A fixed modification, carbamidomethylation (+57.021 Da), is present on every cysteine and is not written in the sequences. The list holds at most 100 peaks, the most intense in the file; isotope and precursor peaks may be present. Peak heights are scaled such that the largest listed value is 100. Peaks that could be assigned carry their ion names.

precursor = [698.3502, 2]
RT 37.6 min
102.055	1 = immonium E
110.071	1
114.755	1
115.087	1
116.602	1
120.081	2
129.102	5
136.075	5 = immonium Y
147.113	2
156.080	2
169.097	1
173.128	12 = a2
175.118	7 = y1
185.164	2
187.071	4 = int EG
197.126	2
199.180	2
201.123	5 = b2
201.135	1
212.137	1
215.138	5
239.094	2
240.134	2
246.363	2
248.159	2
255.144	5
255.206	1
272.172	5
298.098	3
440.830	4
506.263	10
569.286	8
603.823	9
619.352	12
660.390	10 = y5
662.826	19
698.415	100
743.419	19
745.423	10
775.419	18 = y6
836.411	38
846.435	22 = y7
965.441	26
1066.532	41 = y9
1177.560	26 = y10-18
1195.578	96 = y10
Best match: TVEGYADCIVIR
Certainty: 0.99
Modified residues: only the fixed ones; Elemental formula: C60H98N16O20S; Monoisotopic mass: 1394.6864 Da; Mass error: -0.4 ppm; Bonds covered: 6 of 11; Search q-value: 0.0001; Species: Chlamydomonas reinhardtii; Precursor neutral mass: 1394.686 Da

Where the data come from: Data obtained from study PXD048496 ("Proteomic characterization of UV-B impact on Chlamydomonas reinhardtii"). The analysed material came from Chlamydomonas reinhardtii. Experimental condition: material: cells, membrane-enriched pellet; treatment: control (UV-B blocked); time: 16 h; medium: High Salt Medium. The proteins had been digested by trypsin. The data come from Q Exactive HF.